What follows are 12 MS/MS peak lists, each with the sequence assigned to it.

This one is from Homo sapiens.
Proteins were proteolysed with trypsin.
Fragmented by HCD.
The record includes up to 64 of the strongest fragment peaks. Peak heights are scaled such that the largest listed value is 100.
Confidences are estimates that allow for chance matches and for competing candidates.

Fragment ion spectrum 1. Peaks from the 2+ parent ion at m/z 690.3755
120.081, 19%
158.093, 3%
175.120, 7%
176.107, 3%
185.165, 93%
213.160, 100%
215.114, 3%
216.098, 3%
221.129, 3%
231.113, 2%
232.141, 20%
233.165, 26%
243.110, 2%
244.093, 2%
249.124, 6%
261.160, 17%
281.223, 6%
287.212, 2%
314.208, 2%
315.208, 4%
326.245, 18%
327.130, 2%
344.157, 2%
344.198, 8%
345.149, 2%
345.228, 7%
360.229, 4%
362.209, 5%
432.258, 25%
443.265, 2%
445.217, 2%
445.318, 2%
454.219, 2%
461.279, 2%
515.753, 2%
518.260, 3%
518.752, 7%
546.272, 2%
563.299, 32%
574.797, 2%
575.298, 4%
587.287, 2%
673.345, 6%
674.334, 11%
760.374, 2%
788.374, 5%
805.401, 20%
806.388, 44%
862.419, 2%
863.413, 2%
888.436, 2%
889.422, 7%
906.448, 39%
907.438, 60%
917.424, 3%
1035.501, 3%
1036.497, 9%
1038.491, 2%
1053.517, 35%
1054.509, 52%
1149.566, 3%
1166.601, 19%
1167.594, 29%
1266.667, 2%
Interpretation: LVIFTNQMSIGR as its M+1 isotope
Confidence: 85%
Calculated monoisotopic mass: 1377.7439 Da
Marked peaks: y1 +R at 175.120 | y2 +G at 232.141 | y3 +I at 345.228 | y4 +S at 432.258 | y5 +M at 563.299 | y7 +NQ at 805.401 | y8 +T at 906.448 | y9 +F at 1053.517 | y10 +I at 1166.601 | b2 +LV at 213.160 | b3 +I at 326.245 | y1-NH3 at 158.093 | y2-NH3 at 215.114 | y5-NH3 at 546.272 | y6-H2O at 673.345 | y6-NH3 at 674.334 | y7-NH3 at 788.374 | y8-H2O at 888.436 | y8-NH3 at 889.422 | y8-NH3 2+ at 445.217 | y9-H2O at 1035.501 | y9-NH3 at 1036.497 | y9-H2O 2+ at 518.260 | y9-NH3 2+ at 518.752 | y10-NH3 at 1149.566 | y10-H2O 2+ at 574.797 | a2 at 185.165 | int. TN at 216.098 | int. FT-CO at 221.129 | int. FT-H2O at 231.113 | int. IF-CO at 233.165 | int. NQ at 243.110 | int. FT at 249.124 | int. IF at 261.160 | int. TNQ at 344.157 | int. IFT-H2O at 344.198 | int. VIF at 360.229 | int. IFT at 362.209 | int. VIFT at 461.279 | Imm-F at 120.081 | y10-H2O 2+ 13C at 575.298 | y10 13C at 1167.594

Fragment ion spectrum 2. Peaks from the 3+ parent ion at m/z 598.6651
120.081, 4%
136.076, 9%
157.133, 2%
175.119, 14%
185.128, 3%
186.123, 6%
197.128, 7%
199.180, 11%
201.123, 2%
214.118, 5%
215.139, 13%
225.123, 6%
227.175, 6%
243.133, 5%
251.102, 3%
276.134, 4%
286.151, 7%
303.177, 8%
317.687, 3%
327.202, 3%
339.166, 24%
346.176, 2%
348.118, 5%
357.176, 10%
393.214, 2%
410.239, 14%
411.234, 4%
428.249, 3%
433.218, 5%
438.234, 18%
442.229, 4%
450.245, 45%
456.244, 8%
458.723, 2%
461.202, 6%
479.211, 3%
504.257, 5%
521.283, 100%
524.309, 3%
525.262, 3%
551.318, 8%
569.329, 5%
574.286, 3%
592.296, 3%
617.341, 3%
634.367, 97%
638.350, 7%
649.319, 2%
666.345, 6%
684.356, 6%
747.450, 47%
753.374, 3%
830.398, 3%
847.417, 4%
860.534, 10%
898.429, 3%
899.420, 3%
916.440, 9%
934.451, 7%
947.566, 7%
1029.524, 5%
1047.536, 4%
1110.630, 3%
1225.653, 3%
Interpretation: ELNVLDYSLLIAFQR
Confidence: 99%
Calculated monoisotopic mass: 1792.9723 Da
Mass error: +0.6 ppm
Marked peaks: y1 +R at 175.119 | y2 +Q at 303.177 | y3 +F at 450.245 | y4 +A at 521.283 | y5 +I at 634.367 | y5 2+ at 317.687 | y6 +L at 747.450 | y7 +L at 860.534 | y8 +S at 947.566 | y9 +Y at 1110.630 | y10 +D at 1225.653 | b2 +EL at 243.133 | b3 +N at 357.176 | b4 +V at 456.244 | b5 +L at 569.329 | b6 +D at 684.356 | b7 +Y at 847.417 | b8 +S at 934.451 | b9 +L at 1047.536 | y2-NH3 at 286.151 | y3-NH3 at 433.218 | y4-NH3 at 504.257 | y5-NH3 at 617.341 | b2-H2O at 225.123 | b3-H2O at 339.166 | b4-H2O at 438.234 | b5-H2O at 551.318 | b6-H2O at 666.345 | b7-NH3 at 830.398 | b8-H2O at 916.440 | b9-H2O at 1029.524 | a2 at 215.139 | a4 at 428.249 | int. IA-CO at 157.133 | int. IA at 185.128 | int. NV-CO at 186.123 | int. LL-CO at 199.180 | int. SL at 201.123 | int. NV at 214.118 | int. LL at 227.175 | int. YS at 251.102 | int. FQ at 276.134 | int. LNV at 327.202 | int. NVLD at 442.229 | int. LDYS at 479.211 | Imm-F at 120.081 | Imm-Y at 136.076

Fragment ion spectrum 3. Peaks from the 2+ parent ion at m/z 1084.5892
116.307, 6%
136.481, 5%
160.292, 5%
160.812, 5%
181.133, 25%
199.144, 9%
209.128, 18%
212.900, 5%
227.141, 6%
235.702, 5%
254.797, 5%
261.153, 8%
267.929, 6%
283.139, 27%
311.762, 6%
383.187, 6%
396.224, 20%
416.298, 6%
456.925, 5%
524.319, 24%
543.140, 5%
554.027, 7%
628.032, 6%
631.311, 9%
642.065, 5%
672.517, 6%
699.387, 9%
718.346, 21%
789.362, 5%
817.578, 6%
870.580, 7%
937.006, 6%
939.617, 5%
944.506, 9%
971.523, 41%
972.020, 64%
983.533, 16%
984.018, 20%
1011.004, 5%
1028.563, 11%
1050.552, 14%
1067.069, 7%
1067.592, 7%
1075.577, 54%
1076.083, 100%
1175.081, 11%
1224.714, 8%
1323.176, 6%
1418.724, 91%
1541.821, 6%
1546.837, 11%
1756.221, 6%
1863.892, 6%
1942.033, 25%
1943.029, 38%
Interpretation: [Acetyl]-ALPGQLKPFETLLSQNQGGK
Confidence: 90%
Calculated monoisotopic mass: 2167.1637 Da
Mass error: +0.1 ppm
Marked peaks: y3 +GGK at 261.153 | y6 +QNQ at 631.311 | y7 +S at 718.346 | y9 +LL at 944.506 | y13 at 1418.724 | y14 +K at 1546.837 | y18 at 1942.033 | y18 2+ at 971.523 | b2 +[Acetyl]-AL at 227.141 | b2-H2O at 209.128 | a2 at 199.144 | prec-H2O 2+ at 1075.577 | prec-NH3 2+ at 1076.083 | int. PGQ at 283.139 | int. LPGQ at 396.224 | int. PGQLK at 524.319 | y18 2+ 13C at 972.020 | y18 13C at 1943.029

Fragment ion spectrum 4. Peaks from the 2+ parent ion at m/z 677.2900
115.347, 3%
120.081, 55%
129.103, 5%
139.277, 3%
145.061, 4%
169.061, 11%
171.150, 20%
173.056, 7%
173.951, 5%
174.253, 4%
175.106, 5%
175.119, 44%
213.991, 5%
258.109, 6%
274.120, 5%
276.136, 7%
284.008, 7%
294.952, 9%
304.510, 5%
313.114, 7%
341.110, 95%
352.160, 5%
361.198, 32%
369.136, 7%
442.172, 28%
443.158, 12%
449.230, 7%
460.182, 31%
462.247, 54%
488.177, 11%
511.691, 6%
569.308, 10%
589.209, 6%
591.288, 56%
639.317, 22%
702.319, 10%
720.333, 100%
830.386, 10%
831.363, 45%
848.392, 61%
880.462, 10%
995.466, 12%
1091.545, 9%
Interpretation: EGN[Deamidated]GFQEETWR
Confidence: 99%
Calculated monoisotopic mass: 1352.5633 Da
Mass error: +1.6 ppm
Marked peaks: y1 +R at 175.119 | y2 +W at 361.198 | y3 +T at 462.247 | y4 +E at 591.288 | y5 +E at 720.333 | y6 +Q at 848.392 | y7 +F at 995.466 | y5-H2O at 702.319 | y5-NH3 2+ at 352.160 | y6-H2O at 830.386 | y6-NH3 at 831.363 | b2-H2O at 169.061 | b4-H2O at 341.110 | b5-H2O at 488.177 | int. GN[Deamidated]-CO at 145.061 | int. GN[Deamidated] at 173.056 | int. QE at 258.109 | int. FQ at 276.136 | Imm-F at 120.081

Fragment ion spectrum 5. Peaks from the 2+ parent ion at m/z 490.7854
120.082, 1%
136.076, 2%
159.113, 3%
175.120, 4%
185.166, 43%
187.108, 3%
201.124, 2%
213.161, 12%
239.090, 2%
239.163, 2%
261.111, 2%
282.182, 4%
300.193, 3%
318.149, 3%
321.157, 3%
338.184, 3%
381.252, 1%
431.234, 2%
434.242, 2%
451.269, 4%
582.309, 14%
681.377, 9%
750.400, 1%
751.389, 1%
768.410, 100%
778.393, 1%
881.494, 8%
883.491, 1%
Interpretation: VISVMLYR
Confidence: 99%
Calculated monoisotopic mass: 979.5525 Da
Mass error: +3.8 ppm
Marked peaks: y1 +R at 175.120 | y2 +Y at 338.184 | y3 +L at 451.269 | y4 +M at 582.309 | y5 +V at 681.377 | y6 +S at 768.410 | y7 +I at 881.494 | b2 +VI at 213.161 | b3 +S at 300.193 | y2-NH3 at 321.157 | y3-NH3 at 434.242 | y6-H2O at 750.400 | y6-NH3 at 751.389 | b3-H2O at 282.182 | b4-H2O at 381.252 | a2 at 185.166 | int. SV-CO at 159.113 | int. SV at 187.108 | int. IS at 201.124 | int. SVM at 318.149 | int. ISVM at 431.234 | Imm-Y at 136.076

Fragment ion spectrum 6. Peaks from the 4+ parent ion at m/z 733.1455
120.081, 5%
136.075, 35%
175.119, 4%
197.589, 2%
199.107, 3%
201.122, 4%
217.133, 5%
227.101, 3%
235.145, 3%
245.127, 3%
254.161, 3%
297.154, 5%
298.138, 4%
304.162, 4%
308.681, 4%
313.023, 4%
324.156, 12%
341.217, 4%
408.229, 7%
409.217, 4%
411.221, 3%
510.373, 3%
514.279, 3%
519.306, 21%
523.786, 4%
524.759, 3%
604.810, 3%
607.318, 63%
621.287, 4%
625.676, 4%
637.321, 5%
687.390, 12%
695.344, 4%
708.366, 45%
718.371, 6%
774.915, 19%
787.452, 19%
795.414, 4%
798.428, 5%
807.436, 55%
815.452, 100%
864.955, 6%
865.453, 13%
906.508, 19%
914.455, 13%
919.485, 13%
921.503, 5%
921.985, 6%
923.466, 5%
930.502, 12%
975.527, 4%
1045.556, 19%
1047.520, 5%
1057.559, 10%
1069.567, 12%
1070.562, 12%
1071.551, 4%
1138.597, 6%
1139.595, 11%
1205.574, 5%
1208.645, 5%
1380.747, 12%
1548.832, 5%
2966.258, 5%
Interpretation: RPPPAPAQPPEPEALPTIYVVTPTYAR as its M+1 isotope
Confidence: 90%
Calculated monoisotopic mass: 2927.5545 Da
Marked peaks: y1 +R at 175.119 | y3 +YA at 409.217 | y5 +PT at 607.318 | y5 2+ at 304.162 | y6 +T at 708.366 | y7 +V at 807.436 | y8 +V at 906.508 | y9 +Y at 1069.567 | y12 +PTI at 1380.747 | y19 2+ at 1057.559 | b2 +RP at 254.161 | b5 +PPA at 519.306 | b6 2+ +P at 308.681 | b7 +A at 687.390 | b8 +Q at 815.452 | b8 2+ at 408.229 | b11 +PPE at 1138.597 | b14 2+ +PEA at 718.371 | b15 2+ +L at 774.915 | b18 2+ +PTI at 930.502 | b8-NH3 at 798.428 | b17-H2O 2+ at 864.955 | b17-NH3 2+ at 865.453 | b18-H2O 2+ at 921.503 | b18-NH3 2+ at 921.985 | a8 at 787.452 | int. PT at 199.107 | int. VT at 201.122 | int. PE at 227.101 | int. PAQ at 297.154 | int. PEA at 298.138 | int. PPE at 324.156 | int. PEAL at 411.221 | int. PPEPEA at 621.287 | int. PEPEAL at 637.321 | Imm-Y at 136.075 | y9 13C at 1070.562 | b11 13C at 1139.595

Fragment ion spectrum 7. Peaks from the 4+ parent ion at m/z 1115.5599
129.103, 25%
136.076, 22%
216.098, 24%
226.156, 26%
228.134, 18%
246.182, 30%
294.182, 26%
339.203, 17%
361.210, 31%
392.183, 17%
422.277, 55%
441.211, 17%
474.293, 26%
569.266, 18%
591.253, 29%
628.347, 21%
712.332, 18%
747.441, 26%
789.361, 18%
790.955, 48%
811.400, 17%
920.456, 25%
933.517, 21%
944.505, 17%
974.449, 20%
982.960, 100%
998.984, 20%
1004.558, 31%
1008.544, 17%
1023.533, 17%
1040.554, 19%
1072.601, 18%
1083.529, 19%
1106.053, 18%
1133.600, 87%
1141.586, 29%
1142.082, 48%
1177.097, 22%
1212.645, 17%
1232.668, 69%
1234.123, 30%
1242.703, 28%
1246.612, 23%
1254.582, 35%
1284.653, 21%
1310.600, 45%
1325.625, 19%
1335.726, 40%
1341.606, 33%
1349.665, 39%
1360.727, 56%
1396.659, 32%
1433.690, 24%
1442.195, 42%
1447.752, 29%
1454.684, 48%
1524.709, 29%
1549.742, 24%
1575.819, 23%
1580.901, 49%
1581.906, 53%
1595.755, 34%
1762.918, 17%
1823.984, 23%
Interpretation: KPPVPLDWAEVQSQGEETNASDQQNEPQLGLKDQQVLDVK as its M+1 isotope
Confidence: 90%
Calculated monoisotopic mass: 4457.1987 Da
Marked peaks: y2 +VK at 246.182 | y3 +D at 361.210 | y4 +L at 474.293 | y8 at 944.505 | y9 +K at 1072.601 | y11 +GL at 1242.703 | y14 +PQL at 1580.901 | y14 2+ at 790.955 | y16 +NE at 1823.984 | y18 2+ +QQ at 1040.554 | y20 2+ +SD at 1141.586 | y21 2+ +A at 1177.097 | y22 2+ +N at 1234.123 | y23 2+ +T at 1284.653 | y26 2+ +GEE at 1442.195 | y28 2+ +SQ at 1549.742 | b2 +KP at 226.156 | b4 +PV at 422.277 | b7 +PLD at 747.441 | b8 +W at 933.517 | b9 +A at 1004.558 | b10 +E at 1133.600 | b11 +V at 1232.668 | b12 +Q at 1360.727 | b13 +S at 1447.752 | b14 +Q at 1575.819 | y1-H2O at 129.103 | y26-NH3 2+ at 1433.690 | int. QS at 216.098 | int. VQ at 228.134 | int. PPV at 294.182 | int. PQL at 339.203 | int. PLDWAE at 712.332 | y20 2+ 13C at 1142.082 | y14 13C at 1581.906

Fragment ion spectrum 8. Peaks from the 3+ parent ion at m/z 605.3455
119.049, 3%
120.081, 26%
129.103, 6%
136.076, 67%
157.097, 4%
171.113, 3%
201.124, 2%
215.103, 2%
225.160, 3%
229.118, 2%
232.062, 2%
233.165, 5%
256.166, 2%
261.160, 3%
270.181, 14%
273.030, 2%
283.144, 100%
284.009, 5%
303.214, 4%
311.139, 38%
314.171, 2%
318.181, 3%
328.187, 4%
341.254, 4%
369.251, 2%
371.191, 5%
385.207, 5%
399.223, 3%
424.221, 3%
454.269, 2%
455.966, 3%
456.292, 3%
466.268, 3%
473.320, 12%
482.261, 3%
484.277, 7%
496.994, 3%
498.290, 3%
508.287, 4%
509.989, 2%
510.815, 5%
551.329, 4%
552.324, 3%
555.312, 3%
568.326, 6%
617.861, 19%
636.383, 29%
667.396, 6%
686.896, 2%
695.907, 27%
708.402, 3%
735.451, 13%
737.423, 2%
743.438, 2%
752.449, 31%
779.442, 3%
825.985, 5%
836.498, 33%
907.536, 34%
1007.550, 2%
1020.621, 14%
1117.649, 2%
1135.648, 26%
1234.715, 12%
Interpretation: YFLGVVDLATVYGLRK
Confidence: 99%
Calculated monoisotopic mass: 1813.0138 Da
Mass error: +0.5 ppm
Marked peaks: y2 +RK at 303.214 | y4 +GL at 473.320 | y5 +Y at 636.383 | y6 +V at 735.451 | y7 +T at 836.498 | y8 +A at 907.536 | y8 2+ at 454.269 | y9 +L at 1020.621 | y9 2+ at 510.815 | y10 +D at 1135.648 | y10 2+ at 568.326 | y11 +V at 1234.715 | y11 2+ at 617.861 | y12 2+ +V at 667.396 | y13 2+ +G at 695.907 | y14 2+ +L at 752.449 | y15 2+ +F at 825.985 | b2 +YF at 311.139 | b3 +L at 424.221 | y1-H2O at 129.103 | y4-NH3 at 456.292 | y13-H2O 2+ at 686.896 | y14-H2O 2+ at 743.438 | a2 at 283.144 | int. GV at 157.097 | int. LG at 171.113 | int. TV at 201.124 | int. VD at 215.103 | int. DL at 229.118 | int. FL-CO at 233.165 | int. GVV at 256.166 | int. FL at 261.160 | int. LGV at 270.181 | int. VVD at 314.171 | int. FLG at 318.181 | int. VDL at 328.187 | int. LGVV at 369.251 | int. GVVD at 371.191 | int. VDLA at 399.223 | Imm-F at 120.081 | Imm-Y at 136.076

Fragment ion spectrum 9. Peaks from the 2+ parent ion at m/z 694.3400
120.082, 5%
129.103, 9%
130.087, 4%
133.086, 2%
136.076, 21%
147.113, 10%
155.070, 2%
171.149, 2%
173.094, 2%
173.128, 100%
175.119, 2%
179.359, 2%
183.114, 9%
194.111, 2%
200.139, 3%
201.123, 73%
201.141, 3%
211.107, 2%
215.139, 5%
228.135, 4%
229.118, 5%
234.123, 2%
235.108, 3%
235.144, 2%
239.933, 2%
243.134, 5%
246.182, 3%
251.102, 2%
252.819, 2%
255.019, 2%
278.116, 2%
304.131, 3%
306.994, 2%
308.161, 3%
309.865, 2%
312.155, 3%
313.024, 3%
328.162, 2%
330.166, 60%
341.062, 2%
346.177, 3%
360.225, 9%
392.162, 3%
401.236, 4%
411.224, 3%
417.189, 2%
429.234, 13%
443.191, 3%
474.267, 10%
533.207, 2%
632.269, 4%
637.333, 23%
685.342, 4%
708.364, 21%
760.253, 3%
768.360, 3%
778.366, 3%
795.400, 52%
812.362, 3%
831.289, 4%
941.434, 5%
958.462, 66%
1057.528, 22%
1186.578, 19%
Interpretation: SIEVYSAYNNVK as its M+1 isotope
Confidence: 90%
Calculated monoisotopic mass: 1385.6827 Da
Marked peaks: y1 +K at 147.113 | y2 +V at 246.182 | y3 +N at 360.225 | y4 +N at 474.267 | y5 +Y at 637.333 | y6 +A at 708.364 | y7 +S at 795.400 | y8 +Y at 958.462 | y9 +V at 1057.528 | y10 +E at 1186.578 | b2 +SI at 201.123 | b3 +E at 330.166 | b4 +V at 429.234 | y1-H2O at 129.103 | y1-NH3 at 130.087 | y6-NH3 2+ at 346.177 | y7-NH3 at 778.366 | y8-NH3 at 941.434 | b2-H2O at 183.114 | b3-H2O at 312.155 | b4-H2O at 411.224 | a2 at 173.128 | prec-NH3 2+ at 685.342 | int. EV-H2O at 211.107 | int. IE-CO at 215.139 | int. EV at 229.118 | int. AY at 235.108 | int. IE at 243.134 | int. YS at 251.102 | int. YN at 278.116 | int. NNV at 328.162 | Imm-Y at 136.076

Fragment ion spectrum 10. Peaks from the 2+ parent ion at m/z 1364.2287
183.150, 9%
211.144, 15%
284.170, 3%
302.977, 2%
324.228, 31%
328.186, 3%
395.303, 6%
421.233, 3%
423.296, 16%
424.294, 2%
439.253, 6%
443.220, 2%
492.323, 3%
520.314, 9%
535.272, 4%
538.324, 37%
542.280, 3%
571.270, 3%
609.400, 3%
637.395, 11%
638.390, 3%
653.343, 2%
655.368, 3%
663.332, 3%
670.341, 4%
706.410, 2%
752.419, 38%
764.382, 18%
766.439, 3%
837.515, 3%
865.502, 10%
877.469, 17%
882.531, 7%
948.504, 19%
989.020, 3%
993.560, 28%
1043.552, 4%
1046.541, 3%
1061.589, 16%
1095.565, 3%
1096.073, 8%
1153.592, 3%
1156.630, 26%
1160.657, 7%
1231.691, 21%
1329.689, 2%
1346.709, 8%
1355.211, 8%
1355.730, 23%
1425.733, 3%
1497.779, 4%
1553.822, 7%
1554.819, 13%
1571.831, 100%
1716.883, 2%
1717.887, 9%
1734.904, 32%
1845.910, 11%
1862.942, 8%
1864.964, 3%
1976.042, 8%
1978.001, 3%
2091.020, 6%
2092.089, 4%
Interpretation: PLLVDVDLQYPQDAVLALTQNHHK
Confidence: 99%
Calculated monoisotopic mass: 2726.4392 Da
Mass error: +1.3 ppm
Marked peaks: y2 +HK at 284.170 | y3 +H at 421.233 | y4 +N at 535.272 | y5 +Q at 663.332 | y6 +T at 764.382 | y7 +L at 877.469 | y8 +A at 948.504 | y9 +L at 1061.589 | y10 +V at 1160.657 | y11 +A at 1231.691 | y12 +D at 1346.709 | y14 +PQ at 1571.831 | y15 +Y at 1734.904 | y16 +Q at 1862.942 | y17 +L at 1976.042 | y19 2+ +VD at 1095.565 | b2 +PL at 211.144 | b3 +L at 324.228 | b4 +V at 423.296 | b5 +D at 538.324 | b6 +V at 637.395 | b7 +D at 752.419 | b8 +L at 865.502 | b9 +Q at 993.560 | b10 +Y at 1156.630 | y12-NH3 at 1329.689 | y14-H2O at 1553.822 | y14-NH3 at 1554.819 | y15-H2O at 1716.883 | y15-NH3 at 1717.887 | y16-NH3 at 1845.910 | b5-H2O at 520.314 | a2 at 183.150 | a4 at 395.303 | a6 at 609.400 | a8 at 837.515 | prec-H2O 2+ at 1355.211 | prec-NH3 2+ at 1355.730 | int. LVD at 328.186 | y19 2+ 13C at 1096.073

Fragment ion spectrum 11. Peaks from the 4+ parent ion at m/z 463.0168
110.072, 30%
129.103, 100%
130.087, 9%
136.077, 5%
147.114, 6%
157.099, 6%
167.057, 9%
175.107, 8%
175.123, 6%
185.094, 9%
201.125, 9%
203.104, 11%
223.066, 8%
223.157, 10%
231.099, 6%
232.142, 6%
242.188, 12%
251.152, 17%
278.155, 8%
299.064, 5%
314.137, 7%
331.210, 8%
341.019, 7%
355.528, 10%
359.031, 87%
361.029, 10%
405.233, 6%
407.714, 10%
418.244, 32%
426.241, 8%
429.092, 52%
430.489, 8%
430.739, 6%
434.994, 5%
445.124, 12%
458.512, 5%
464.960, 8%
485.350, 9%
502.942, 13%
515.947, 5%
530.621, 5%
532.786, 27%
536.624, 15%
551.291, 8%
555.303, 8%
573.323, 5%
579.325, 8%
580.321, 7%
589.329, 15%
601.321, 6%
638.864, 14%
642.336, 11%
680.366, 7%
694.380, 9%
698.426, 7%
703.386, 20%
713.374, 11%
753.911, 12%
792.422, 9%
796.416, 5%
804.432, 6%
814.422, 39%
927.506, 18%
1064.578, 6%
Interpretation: IKTTEVLHITASHSVGR
Confidence: 99%
Calculated monoisotopic mass: 1848.0217 Da
Mass error: +8.8 ppm
Marked peaks: y1 +R at 175.123 | y2 +G at 232.142 | y3 +V at 331.210 | y4 +S at 418.244 | y5 +H at 555.303 | y5 2+ at 278.155 | y6 +S at 642.336 | y7 +A at 713.374 | y8 +T at 814.422 | y8 2+ at 407.714 | y9 +I at 927.506 | y10 2+ +H at 532.786 | y10 3+ at 355.528 | y11 2+ +L at 589.329 | y12 2+ +V at 638.864 | y12 3+ at 426.241 | y13 2+ +E at 703.386 | y14 2+ +T at 753.911 | y14 3+ at 502.942 | y15 2+ +T at 804.432 | y15 3+ at 536.624 | y16 3+ +K at 579.325 | b2 +IK at 242.188 | b5 +TTE at 573.323 | y8-H2O at 796.416 | y11-H2O 2+ at 580.321 | y13-H2O 2+ at 694.380 | prec-H2O 4+ at 458.512 | int. VG-CO at 129.103 | int. VG at 157.099 | int. TT-CO at 175.107 | int. TT-H2O at 185.094 | int. TT at 203.104 | int. LH-CO at 223.157 | int. TE at 231.099 | int. LH at 251.152 | Imm-H at 110.072

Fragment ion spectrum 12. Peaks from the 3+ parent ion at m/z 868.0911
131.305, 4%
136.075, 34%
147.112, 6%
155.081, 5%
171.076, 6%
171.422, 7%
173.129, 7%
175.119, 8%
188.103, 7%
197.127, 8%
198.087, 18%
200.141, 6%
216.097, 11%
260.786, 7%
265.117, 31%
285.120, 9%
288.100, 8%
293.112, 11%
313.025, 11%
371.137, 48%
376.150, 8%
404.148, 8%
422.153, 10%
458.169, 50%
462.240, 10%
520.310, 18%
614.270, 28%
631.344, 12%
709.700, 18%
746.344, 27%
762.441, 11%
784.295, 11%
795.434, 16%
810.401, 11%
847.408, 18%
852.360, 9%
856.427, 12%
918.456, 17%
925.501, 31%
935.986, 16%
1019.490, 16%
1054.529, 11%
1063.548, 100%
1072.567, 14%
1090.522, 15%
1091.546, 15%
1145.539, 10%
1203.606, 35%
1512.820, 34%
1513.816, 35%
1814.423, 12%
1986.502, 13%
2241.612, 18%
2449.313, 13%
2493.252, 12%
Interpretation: [Carbamyl]-MNTSPGTVGSDPVILATAGYDHTVR
Confidence: 90%
Calculated monoisotopic mass: 2601.2493 Da
Mass error: +0.8 ppm
Marked peaks: y1 +R at 175.119 | y7 at 847.408 | y8 +A at 918.456 | y9 +T at 1019.490 | y10 +A at 1090.522 | y11 +L at 1203.606 | y14 +PVI at 1512.820 | y18 2+ at 935.986 | y21 2+ +PGT at 1063.548 | y21-H2O 2+ at 1054.529 | Imm-Y at 136.075 | y14 13C at 1513.816